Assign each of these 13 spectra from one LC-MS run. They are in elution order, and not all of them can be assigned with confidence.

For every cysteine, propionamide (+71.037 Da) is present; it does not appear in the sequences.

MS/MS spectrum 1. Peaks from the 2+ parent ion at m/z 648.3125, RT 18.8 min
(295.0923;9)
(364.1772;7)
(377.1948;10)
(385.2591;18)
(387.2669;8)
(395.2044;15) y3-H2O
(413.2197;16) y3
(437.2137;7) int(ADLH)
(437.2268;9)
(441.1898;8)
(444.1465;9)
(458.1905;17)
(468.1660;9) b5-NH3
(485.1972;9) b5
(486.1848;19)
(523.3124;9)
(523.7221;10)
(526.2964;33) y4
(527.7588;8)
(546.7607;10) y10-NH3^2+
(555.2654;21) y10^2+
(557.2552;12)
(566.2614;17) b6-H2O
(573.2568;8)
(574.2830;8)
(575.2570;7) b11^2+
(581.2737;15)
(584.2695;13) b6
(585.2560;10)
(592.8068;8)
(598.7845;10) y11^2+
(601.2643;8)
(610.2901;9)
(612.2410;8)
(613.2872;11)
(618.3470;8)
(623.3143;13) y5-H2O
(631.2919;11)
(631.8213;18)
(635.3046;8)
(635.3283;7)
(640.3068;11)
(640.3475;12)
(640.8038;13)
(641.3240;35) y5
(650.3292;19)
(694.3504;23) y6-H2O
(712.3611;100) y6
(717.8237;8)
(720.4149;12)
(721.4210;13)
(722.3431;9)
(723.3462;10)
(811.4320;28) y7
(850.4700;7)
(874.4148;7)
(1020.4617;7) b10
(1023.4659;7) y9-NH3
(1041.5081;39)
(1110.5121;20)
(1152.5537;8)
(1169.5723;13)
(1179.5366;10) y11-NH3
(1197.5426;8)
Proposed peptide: VSS(-18.01)DNVADLHEK
Posterior probability: 65%
Alternative assignments: VSSD(-18.01)NVADLHEK (20%); other (15%)

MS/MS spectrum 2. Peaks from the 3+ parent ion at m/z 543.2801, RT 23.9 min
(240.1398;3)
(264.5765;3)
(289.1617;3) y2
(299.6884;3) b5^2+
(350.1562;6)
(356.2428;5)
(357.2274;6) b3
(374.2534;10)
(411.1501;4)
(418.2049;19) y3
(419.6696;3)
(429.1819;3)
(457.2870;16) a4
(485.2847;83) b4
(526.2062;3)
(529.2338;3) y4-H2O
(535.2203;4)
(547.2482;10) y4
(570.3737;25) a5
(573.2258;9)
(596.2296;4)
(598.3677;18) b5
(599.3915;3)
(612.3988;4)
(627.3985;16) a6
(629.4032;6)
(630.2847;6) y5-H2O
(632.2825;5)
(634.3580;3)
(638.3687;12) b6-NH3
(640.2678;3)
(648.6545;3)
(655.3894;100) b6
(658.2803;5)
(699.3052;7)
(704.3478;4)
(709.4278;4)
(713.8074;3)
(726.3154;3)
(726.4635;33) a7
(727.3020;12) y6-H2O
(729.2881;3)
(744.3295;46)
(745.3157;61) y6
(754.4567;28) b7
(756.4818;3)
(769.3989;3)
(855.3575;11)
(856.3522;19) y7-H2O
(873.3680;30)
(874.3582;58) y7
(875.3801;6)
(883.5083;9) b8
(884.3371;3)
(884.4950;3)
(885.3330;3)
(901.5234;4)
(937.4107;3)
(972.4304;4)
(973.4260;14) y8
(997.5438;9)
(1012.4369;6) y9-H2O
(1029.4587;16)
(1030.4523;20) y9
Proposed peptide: RLSQIGVEN(-17.03)TEENR
Posterior probability: 40%
Alternative assignments: other (60%)

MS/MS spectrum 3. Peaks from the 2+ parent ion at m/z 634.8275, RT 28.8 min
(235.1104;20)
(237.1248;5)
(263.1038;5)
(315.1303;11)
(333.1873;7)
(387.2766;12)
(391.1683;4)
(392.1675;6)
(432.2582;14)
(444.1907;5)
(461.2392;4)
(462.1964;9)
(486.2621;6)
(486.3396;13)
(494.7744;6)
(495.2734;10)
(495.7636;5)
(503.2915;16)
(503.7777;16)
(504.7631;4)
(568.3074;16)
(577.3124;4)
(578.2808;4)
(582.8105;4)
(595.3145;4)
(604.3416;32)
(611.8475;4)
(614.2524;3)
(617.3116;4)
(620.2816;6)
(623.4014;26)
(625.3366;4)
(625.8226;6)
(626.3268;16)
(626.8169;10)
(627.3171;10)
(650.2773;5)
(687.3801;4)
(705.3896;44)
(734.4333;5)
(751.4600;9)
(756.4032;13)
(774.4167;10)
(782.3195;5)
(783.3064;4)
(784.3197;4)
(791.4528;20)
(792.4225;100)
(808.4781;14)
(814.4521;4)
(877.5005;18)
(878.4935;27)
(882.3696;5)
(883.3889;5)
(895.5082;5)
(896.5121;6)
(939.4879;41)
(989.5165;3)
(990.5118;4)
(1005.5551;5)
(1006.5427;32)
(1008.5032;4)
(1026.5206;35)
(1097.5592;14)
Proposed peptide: not identified

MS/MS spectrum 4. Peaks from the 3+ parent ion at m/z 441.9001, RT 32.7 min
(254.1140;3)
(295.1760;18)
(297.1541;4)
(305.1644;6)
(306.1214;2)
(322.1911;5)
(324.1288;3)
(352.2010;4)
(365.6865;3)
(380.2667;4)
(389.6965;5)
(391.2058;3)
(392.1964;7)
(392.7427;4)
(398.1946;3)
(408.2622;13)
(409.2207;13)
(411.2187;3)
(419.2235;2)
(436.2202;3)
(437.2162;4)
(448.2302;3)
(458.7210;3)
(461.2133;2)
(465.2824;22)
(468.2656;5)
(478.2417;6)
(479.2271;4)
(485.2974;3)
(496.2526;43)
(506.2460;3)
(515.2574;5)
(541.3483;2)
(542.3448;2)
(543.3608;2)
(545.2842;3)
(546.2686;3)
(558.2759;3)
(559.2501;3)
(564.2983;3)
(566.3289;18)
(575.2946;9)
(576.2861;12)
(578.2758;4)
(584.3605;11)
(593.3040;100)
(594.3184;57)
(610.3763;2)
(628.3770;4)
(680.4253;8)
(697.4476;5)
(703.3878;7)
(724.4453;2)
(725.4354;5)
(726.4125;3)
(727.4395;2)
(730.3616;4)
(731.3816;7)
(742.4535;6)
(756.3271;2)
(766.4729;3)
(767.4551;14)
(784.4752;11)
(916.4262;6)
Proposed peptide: unidentified

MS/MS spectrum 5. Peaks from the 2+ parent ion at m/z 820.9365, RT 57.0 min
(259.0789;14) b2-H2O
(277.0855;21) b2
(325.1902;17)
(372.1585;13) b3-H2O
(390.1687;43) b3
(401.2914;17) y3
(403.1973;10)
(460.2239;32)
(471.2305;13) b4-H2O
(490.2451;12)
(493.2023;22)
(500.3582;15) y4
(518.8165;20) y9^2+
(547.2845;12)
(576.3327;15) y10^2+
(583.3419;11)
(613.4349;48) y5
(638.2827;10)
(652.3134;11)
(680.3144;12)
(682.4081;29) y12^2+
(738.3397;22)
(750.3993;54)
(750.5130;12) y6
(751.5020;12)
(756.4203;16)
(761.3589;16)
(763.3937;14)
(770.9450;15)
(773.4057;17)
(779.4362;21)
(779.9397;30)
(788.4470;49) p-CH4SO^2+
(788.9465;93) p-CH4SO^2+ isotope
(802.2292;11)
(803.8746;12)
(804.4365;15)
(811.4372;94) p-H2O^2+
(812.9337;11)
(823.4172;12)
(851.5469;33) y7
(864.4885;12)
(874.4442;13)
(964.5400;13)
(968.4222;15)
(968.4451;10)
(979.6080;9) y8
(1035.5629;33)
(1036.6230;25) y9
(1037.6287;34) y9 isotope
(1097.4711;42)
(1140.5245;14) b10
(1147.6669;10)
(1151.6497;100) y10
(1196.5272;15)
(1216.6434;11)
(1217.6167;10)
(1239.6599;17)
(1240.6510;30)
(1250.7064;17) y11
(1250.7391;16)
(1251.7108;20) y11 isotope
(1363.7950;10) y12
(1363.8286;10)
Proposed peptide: EM(+15.99)LVDGQTHLVLIR at M+1
Posterior probability: 90%

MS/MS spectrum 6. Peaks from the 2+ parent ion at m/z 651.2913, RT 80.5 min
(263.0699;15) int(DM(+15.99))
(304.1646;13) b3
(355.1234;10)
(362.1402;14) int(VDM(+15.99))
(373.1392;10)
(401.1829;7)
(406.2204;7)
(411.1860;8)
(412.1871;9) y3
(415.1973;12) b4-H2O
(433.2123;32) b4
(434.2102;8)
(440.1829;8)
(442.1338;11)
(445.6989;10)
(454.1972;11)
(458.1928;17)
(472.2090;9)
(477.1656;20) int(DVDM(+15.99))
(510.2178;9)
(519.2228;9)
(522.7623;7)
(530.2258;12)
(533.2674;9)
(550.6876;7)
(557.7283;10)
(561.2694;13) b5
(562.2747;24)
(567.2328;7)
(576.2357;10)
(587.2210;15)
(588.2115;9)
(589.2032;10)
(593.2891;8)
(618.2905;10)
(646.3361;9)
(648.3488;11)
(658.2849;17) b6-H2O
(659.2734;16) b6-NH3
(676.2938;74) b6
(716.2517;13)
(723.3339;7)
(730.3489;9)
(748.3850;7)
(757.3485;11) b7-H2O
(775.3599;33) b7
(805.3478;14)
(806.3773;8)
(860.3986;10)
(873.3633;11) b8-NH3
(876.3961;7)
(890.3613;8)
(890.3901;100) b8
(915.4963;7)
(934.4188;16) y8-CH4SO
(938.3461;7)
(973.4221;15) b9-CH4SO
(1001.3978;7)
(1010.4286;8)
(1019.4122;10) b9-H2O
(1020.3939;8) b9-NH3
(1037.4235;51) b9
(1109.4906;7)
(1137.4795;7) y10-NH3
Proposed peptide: FGVEQDVDM(+15.99)VF
Posterior probability: 99%

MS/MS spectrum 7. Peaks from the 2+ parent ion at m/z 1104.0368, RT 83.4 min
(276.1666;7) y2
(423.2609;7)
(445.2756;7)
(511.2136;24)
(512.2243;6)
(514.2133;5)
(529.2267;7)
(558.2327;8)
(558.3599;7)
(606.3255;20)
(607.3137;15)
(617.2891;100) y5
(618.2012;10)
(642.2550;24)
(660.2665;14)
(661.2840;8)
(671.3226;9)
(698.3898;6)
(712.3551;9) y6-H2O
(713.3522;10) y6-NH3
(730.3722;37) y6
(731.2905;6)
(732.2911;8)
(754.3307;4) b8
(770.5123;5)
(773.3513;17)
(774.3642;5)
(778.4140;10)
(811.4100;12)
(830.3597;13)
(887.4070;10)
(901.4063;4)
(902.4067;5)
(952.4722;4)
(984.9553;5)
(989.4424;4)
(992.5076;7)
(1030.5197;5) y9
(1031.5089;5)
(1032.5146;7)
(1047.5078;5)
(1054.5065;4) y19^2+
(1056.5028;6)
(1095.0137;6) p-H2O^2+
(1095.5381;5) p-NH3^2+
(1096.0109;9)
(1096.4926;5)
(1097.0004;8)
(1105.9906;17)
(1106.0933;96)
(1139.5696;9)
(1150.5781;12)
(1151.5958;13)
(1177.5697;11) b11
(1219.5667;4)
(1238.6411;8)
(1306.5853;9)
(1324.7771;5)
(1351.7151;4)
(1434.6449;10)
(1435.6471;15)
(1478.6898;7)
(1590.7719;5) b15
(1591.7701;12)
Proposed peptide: VSQGLN(-17.03)GDLYFSNVLPEDTR
Posterior probability: 20%
Alternative assignments: VSQ(-17.03)GLNGDLYFSNVLPEDTR (15%); other (65%)

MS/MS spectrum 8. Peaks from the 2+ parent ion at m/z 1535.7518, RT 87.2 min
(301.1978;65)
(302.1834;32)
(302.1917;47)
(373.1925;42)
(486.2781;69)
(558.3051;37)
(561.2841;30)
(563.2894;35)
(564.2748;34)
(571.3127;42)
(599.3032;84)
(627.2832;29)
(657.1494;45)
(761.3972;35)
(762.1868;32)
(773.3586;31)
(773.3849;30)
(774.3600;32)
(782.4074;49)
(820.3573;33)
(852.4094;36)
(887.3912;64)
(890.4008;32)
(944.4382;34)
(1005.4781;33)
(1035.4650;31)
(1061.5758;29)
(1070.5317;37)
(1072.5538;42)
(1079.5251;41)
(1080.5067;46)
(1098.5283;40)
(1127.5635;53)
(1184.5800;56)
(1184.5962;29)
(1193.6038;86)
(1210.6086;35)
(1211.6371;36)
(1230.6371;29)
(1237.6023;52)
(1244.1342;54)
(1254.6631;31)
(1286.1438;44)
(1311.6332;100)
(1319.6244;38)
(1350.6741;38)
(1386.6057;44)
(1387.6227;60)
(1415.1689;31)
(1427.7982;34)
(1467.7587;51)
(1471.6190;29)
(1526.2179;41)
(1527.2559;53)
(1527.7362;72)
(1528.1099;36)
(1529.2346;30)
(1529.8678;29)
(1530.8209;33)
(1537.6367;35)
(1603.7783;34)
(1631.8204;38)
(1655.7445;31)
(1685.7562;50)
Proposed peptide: no peptide assigned

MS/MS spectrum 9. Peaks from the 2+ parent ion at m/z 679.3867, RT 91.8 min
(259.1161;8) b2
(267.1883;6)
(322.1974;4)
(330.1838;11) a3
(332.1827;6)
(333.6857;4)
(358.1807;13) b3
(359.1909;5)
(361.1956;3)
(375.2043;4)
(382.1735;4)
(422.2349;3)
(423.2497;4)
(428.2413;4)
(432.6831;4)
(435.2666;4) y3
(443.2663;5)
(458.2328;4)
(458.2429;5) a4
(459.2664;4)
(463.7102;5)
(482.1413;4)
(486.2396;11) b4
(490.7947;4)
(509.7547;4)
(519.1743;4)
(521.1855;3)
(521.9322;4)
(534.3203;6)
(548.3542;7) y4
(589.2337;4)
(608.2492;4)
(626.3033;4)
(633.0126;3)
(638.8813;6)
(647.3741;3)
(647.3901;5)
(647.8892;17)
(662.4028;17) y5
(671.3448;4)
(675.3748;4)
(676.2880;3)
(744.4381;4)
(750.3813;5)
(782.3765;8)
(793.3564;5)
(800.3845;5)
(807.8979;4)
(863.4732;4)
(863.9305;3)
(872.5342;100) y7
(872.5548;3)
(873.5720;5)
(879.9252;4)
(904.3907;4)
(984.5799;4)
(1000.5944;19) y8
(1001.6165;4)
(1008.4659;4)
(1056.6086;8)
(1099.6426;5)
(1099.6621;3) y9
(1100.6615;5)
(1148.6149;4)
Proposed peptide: (+27.99)-VMVQPINLIFR
Posterior probability: 85%
Alternative assignments: other (15%)

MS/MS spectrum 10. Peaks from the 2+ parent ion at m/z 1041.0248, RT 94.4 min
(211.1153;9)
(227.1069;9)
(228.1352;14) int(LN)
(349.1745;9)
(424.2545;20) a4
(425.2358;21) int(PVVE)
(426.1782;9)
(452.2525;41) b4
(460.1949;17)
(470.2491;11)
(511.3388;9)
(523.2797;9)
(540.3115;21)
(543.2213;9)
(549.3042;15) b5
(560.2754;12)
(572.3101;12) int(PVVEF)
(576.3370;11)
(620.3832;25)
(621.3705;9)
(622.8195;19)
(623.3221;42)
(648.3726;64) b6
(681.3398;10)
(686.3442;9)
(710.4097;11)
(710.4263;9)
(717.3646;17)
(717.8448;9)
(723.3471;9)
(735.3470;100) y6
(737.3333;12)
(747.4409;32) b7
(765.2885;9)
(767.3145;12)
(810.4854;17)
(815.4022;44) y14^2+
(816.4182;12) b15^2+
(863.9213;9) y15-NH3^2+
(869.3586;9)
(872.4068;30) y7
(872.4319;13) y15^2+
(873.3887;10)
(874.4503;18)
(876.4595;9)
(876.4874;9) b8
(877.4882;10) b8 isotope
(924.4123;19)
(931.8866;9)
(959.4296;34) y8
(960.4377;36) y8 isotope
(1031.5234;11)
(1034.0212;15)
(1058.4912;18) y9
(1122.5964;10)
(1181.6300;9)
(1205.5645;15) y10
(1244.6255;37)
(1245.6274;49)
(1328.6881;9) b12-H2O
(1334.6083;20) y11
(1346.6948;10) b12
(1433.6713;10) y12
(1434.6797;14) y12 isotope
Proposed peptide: (-18.01)-ELLNPVVEFVSHPSTTCR
Posterior probability: 75%
Alternative assignments: other (25%)

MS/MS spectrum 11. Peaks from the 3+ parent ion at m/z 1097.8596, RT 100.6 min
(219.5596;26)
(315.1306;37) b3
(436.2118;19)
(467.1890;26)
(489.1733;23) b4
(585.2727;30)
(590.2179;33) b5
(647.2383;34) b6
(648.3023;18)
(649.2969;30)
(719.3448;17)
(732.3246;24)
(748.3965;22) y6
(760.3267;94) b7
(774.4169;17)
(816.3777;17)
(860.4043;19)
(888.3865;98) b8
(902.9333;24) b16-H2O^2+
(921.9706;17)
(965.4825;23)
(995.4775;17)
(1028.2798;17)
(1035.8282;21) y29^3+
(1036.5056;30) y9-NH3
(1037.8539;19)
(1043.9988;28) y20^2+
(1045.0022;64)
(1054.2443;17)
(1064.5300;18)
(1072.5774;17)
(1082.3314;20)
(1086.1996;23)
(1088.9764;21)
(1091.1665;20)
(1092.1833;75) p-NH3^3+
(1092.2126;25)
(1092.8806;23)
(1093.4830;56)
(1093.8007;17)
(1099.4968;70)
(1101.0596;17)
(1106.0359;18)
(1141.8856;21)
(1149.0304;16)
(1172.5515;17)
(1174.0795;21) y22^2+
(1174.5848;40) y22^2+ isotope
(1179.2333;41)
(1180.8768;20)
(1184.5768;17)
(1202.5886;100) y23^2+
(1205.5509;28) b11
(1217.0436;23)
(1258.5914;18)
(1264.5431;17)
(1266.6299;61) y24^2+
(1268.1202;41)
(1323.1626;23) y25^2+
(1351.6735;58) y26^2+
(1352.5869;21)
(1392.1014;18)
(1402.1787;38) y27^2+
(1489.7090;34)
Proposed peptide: ADQCTGLQGFLVFHSFGGGTGSGFTSLLMER
Posterior probability: 90%

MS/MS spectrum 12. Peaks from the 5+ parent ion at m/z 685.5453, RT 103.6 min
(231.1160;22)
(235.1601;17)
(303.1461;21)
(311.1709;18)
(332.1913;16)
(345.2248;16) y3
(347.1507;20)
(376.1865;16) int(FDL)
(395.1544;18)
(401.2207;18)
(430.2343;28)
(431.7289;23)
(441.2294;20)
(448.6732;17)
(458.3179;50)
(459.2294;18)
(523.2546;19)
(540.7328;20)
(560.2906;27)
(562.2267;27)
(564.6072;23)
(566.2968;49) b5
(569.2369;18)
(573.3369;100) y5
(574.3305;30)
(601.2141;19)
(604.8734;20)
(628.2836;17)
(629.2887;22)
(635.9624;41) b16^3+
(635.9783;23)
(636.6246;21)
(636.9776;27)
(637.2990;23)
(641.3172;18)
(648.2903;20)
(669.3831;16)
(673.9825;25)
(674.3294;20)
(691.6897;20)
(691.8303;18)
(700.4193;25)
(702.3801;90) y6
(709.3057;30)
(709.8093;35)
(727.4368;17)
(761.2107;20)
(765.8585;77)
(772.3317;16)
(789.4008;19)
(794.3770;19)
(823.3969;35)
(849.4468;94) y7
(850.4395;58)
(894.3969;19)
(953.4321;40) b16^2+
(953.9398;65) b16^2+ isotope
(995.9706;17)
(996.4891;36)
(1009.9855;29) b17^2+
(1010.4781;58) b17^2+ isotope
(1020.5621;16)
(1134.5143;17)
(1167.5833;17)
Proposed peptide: LHDSISEEGFH(+15.99)YLVFDLVTGGELFEDIVAR
Posterior probability: 30%
Alternative assignments: other (70%)

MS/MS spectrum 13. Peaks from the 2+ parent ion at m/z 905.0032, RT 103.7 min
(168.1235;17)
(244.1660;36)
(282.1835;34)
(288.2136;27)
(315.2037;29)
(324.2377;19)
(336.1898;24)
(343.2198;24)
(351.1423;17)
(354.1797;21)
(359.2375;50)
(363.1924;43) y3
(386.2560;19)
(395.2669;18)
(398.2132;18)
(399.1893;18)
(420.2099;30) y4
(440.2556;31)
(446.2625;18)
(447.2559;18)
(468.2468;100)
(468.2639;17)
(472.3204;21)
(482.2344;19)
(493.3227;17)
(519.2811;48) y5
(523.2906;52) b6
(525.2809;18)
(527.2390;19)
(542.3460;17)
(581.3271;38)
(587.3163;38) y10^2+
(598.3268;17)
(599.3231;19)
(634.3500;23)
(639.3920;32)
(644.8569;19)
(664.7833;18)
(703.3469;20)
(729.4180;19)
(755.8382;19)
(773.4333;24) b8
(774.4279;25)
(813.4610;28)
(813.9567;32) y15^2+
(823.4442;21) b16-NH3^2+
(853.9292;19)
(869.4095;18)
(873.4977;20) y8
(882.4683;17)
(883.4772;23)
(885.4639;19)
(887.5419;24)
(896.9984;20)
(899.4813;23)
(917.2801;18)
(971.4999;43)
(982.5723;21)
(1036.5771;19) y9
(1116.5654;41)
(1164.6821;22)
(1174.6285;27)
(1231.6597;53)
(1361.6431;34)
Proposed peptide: (-18.01)-EAIGAVIHYLLQVGSEK
Posterior probability: 35%
Alternative assignments: other (65%)

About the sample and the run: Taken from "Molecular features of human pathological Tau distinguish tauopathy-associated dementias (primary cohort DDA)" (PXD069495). Species: Homo sapiens. Conditions of this sample: material: cerebral cortex; clinical group: chronic traumatic encephalopathy; extract: sarkosyl-insoluble fraction. The protease used was trypsin. The instrument was timsTOF Pro.